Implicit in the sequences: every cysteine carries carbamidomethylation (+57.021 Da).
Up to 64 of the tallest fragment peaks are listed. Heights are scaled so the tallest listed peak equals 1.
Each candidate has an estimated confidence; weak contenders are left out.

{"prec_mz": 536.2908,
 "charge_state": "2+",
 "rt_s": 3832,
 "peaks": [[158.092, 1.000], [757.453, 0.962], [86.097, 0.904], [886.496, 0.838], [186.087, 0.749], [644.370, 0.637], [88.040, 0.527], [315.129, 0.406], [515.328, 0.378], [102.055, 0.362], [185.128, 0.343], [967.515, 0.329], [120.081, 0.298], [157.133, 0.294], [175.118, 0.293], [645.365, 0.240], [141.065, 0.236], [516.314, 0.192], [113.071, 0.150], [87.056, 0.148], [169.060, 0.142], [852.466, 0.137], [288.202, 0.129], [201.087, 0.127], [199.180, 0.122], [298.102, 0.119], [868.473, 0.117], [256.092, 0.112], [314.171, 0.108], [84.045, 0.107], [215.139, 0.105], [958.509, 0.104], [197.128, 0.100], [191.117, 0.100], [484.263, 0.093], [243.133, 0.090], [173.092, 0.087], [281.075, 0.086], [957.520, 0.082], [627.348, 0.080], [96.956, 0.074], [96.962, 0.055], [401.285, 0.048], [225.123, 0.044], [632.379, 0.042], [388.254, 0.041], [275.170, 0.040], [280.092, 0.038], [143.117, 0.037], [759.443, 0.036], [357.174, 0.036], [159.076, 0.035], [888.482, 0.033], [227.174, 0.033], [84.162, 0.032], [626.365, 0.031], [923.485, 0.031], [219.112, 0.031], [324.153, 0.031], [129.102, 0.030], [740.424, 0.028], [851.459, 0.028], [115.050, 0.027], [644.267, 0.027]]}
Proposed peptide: NAELENLIR - 0.99
Chemical formula: C45H78N14O16; Monoisotopic mass: 1070.5720 Da; Precursor mass error: -4.6 ppm; Observed mass: 1070.567 Da; Peptide ends: one end was not made by the enzyme; Stretches of unproven order: N1-A2
Fragment annotation: {"a(2)": 158.092, "y(6)": 757.453, "Imm-L/I": 86.097, "y(7)": 886.496, "b(2)": 186.087, "y(5)": 644.370, "b(3)": 315.129, "y(4)": 515.328, "Imm-E": 102.055, "y(1)": 175.118, "a(1)": 87.056, "b(2)-NH3": 169.060, "y(2)": 288.202, "internal AE": 201.087, "internal LI-CO": 199.180, "b(3)-NH3": 298.102, "internal AEL": 314.171, "Imm-E-H2O": 84.045, "internal EL-CO": 215.139, "internal EL": 243.133, "internal AE-CO": 173.092, "y(5)-NH3": 627.348, "y(3)": 401.285, "internal EL-H2O": 225.123, "internal LEN": 357.174, "internal LI": 227.174, "y(5)-H2O": 626.365, "y(6)-NH3": 740.424}

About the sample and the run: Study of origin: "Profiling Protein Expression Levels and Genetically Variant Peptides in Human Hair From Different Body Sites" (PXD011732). Species: Homo sapiens. The proteins had been digested by trypsin. The instrument was Q Exactive, and the fragmentation method was HCD.